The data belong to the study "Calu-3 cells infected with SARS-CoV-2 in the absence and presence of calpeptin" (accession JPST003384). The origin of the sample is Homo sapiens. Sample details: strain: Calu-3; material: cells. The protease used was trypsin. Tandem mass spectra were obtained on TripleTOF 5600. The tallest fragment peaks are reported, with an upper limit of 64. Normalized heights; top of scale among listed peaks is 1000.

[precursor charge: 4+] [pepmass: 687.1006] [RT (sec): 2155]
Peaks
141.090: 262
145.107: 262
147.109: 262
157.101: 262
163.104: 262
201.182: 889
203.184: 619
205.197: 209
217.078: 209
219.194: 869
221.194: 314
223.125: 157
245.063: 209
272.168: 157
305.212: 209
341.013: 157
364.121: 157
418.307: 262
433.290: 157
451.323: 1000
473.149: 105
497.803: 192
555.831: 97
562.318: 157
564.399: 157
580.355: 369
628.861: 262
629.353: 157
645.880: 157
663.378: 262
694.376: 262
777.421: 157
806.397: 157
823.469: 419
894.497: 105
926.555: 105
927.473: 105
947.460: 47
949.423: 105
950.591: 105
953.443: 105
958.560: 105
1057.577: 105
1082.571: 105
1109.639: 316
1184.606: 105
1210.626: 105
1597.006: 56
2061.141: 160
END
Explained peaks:
- y1, 451.323
- y2, 580.355
- y5, 894.497
- b2^2, 433.290
- b3^2, 497.803
- b4, 1109.639
- b5^2, 628.861
- b6^2, 694.376
- whole tag, 305.212
Peptide candidates:
  [+304.2054]-K[+304.2054]QEDFMTTM[+15.9949]DANEEK[+304.2054], 90%
  [+304.2054]-K[+304.2054]QEDFM[+15.9949]TTMDANEEK[+304.2054], 10%
Same sequence; the site is what is uncertain.
PTMs: an iTRAQ 8-plex tag on the N-terminus, an iTRAQ 8-plex tag on K1, oxidation on M9 and an iTRAQ 8-plex tag on K15; Mass error: -1.2 ppm; Explained intensity: 25%; Bond coverage: 8 of 14; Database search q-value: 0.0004; Protein's organism: Homo sapiens; Order not shown by the fragments: K1-Q2, T7-D10, A11-E13